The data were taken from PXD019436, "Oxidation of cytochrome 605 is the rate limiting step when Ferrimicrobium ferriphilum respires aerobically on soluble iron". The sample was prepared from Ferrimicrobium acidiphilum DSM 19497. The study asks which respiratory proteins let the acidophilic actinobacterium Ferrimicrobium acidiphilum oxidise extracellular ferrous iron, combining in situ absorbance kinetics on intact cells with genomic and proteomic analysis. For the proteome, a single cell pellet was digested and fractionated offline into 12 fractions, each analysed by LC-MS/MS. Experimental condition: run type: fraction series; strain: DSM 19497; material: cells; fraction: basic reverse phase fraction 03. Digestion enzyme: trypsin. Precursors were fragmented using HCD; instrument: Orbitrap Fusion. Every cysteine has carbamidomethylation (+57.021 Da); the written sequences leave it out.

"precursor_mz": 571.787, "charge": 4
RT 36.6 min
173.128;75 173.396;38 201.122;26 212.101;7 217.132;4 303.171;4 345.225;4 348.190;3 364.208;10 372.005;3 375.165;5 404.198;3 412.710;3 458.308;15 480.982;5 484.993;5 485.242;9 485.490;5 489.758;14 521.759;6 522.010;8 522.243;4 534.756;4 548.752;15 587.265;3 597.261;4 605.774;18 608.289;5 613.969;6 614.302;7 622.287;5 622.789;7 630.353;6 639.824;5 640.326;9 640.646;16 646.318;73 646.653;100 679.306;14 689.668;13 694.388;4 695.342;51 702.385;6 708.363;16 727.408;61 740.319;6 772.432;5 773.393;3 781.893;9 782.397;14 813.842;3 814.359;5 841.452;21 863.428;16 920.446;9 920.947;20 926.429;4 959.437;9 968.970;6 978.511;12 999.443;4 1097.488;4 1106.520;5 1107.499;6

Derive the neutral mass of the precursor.
That works out to 2283.119 Da: (m/z − 1.00728) × 4.

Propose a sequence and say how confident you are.
SLFPNYFHNSVHNPGDIGIR (99%)

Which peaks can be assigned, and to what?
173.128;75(a2) 173.396;38(none) 201.122;26(b2) 212.101;7(int PN) 217.132;4(none) 303.171;4(none) 345.225;4(y3) 348.190;3(b3) 364.208;10(y7^2+) 372.005;3(none) 375.165;5(int PNY) 404.198;3(none) 412.710;3(y8-17^2+) 458.308;15(y4) 480.982;5(none) 484.993;5(y17^4+) 485.242;9(y17^4+ M+1) 485.490;5(y17^4+ M+2) 489.758;14(y9^2+) 521.759;6(y18^4+) 522.010;8(y18^4+ M+1) 522.243;4(none) 534.756;4(none) 548.752;15(none) 587.265;3(none) 597.261;4(none) 605.774;18(none) 608.289;5(none) 613.969;6(y16^3+) 614.302;7(y16^3+ M+1) 622.287;5(none) 622.789;7(none) 630.353;6(y6) 639.824;5(y12^2+) 640.326;9(none) 640.646;16(none) 646.318;73(y17^3+) 646.653;100(y17^3+ M+1) 679.306;14(none) 689.668;13(none) 694.388;4(none) 695.342;51(y18^3+) 702.385;6(none) 708.363;16(y13^2+) 727.408;61(y7) 740.319;6(none) 772.432;5(none) 773.393;3(y14-17^2+) 781.893;9(y14^2+) 782.397;14(y14^2+ M+1) 813.842;3(none) 814.359;5(none) 841.452;21(y8) 863.428;16(y15^2+) 920.446;9(y16^2+) 920.947;20(y16^2+ M+1) 926.429;4(none) 959.437;9(none) 968.970;6(y17^2+) 978.511;12(y9) 999.443;4(none) 1097.488;4(none) 1106.520;5(none) 1107.499;6(none)